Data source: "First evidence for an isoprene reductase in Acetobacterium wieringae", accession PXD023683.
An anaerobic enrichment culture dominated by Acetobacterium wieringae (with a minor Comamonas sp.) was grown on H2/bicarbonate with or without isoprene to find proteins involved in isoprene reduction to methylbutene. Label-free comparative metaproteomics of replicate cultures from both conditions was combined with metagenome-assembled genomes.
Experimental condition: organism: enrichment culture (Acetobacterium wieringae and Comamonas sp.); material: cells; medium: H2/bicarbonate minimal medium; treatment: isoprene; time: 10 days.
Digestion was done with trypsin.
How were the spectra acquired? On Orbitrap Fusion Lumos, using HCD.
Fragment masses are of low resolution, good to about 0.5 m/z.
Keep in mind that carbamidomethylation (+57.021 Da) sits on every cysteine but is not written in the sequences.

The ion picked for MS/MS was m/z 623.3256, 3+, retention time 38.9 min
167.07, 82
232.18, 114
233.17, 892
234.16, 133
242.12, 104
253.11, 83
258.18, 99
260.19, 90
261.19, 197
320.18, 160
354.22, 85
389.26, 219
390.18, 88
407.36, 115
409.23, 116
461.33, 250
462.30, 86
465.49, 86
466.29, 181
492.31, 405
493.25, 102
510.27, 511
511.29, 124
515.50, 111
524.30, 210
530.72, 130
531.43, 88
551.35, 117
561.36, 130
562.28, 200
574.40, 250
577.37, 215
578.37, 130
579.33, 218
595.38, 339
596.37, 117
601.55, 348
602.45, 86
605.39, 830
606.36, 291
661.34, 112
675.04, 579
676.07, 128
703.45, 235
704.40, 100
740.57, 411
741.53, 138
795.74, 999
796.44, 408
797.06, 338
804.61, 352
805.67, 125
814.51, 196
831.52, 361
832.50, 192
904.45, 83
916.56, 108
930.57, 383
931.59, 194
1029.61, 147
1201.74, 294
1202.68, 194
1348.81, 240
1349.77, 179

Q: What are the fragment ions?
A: 233.17 (a2), 675.04 (y12^2), 510.27 (b9-18^2), 740.57 (y13^2), 492.31 (a4), 930.57 (y8), 831.52 (y7), 804.61 (y14^2), 601.55 (y11^2), 797.06 (b14^2), 1201.74 (y11), 461.33 (y4), 574.40 (y5), 1348.81 (y12), 703.45 (y6), 389.26 (b3), 261.19 (b2), 814.51 (y7-17), 931.59 (y8 M+1), 1202.68 (y11 M+1), 832.50 (y7 M+1), 1349.77 (y12 M+1), 1029.61 (y9), 515.50 (y9^2), 258.18 (y2-18), 462.30 (y4 M+1)

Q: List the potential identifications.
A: FIQMFGDVVQEIGKEK - confident

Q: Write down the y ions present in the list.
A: y4, y5, y6, y7, y8, y9, y11, y12, y13 and y14.